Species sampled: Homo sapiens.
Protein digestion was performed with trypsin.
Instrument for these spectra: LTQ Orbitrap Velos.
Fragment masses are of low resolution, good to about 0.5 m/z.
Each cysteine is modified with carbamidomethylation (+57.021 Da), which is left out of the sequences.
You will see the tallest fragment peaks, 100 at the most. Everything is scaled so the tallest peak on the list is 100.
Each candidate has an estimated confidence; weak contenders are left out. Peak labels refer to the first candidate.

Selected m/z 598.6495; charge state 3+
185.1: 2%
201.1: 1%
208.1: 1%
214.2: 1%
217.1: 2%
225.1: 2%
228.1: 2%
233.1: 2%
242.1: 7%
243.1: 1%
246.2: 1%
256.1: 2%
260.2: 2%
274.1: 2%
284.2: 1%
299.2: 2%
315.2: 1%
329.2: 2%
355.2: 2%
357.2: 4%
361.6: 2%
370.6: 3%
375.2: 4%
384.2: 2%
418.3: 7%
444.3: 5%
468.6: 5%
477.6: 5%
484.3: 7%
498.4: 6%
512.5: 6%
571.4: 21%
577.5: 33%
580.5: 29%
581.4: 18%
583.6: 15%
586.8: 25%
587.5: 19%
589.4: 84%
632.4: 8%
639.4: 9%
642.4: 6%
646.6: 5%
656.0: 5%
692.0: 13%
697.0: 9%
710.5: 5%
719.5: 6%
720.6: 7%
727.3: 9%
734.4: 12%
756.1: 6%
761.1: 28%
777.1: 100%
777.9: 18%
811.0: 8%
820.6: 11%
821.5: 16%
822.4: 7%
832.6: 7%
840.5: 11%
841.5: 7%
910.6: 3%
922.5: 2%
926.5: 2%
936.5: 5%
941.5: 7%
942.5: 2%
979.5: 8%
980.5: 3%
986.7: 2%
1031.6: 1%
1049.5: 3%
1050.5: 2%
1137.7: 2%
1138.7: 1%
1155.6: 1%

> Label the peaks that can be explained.
484.3 y_4
840.5 y_7
941.5 y_8
1155.6 y_10
639.4 b_6
656.0 b_12^2
756.1 b_14^2
820.6 b_15^2
841.5 y_7 13C
942.5 y_8 13C

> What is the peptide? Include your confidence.
1) R[Label:13C(6)15N(4)]STQGVTLTDLQEAEK[Label:13C(6)15N(2)] | 0.95

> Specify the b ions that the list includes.
b6, b12, b14 and b15.

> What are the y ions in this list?
y4, y7, y8 and y10.

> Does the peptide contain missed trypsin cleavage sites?
Missed sites: 0.